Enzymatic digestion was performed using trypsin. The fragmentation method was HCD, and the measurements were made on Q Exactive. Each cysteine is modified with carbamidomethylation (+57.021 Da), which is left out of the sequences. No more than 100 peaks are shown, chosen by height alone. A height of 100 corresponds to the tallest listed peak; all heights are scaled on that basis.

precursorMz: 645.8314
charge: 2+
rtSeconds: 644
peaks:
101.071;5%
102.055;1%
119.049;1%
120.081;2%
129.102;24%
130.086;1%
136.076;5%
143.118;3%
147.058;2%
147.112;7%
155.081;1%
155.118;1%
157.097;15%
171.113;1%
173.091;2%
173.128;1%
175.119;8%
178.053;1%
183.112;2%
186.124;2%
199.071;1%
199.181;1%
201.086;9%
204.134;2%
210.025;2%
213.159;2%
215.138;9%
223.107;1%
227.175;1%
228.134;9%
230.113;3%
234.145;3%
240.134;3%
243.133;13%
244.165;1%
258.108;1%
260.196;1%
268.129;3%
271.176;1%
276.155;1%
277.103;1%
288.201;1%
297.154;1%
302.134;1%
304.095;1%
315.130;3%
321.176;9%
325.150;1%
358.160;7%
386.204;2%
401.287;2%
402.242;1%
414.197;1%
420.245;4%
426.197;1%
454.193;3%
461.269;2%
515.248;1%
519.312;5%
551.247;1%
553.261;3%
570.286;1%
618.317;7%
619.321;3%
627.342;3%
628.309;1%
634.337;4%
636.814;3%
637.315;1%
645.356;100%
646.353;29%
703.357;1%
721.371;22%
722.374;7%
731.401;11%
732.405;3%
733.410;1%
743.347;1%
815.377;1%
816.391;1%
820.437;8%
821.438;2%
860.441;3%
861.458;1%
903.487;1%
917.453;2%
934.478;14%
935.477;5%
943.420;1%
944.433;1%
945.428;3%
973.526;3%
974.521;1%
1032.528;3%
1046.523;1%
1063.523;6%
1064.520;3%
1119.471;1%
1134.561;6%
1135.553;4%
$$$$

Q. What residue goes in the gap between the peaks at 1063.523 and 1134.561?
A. The observed gap, 71.038, agrees with the residue mass of alanine (A), 71.037.

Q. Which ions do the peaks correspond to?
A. y1+ +K (147.11), y2+ +S (234.15), y3+ +S (321.18), y4+ +V (420.25), y5+ +V (519.31), y6+ +N(deam) (634.34), y7+ +S (721.37), y8+ +V (820.44), y9+ +N (934.48), y10+ +E (1063.52), y11+ +A (1134.56), b2+ +GV (157.10), b3+ +A (228.13), b6+ +ENV (570.29), y1-NH3+ (130.09), y7-H2O+ (703.36), y9-NH3+ (917.45), b5-NH3+ (454.19), b6-NH3+ (553.26), a2+ (129.10), internal-VA-CO (143.12), internal-VA (171.11), internal-AE-CO (173.09), internal-AE (201.09), internal-VSN(deam) (302.13), internal-AEN (315.13), internal-VAEN (414.20), immonium E (102.06), y7+ iso1 (722.37), y8+ iso1 (821.44), y9+ iso1 (935.48), y10+ iso1 (1064.52)

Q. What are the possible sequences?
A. GVAENVSN(deam)VVSSK (confident)

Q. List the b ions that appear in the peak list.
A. b2, b3 and b6.

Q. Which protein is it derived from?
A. Reticulon-like protein (rtnlc, Q54CA6, Dictyostelium discoideum), residues 50 to 62.

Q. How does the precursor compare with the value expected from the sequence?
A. The mass error is +1.5 ppm, as the calculated m/z is 645.8304.

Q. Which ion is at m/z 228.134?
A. m/z 228.134 is assigned as b3+, that is, the first 3 residues (GVA), charge 1+.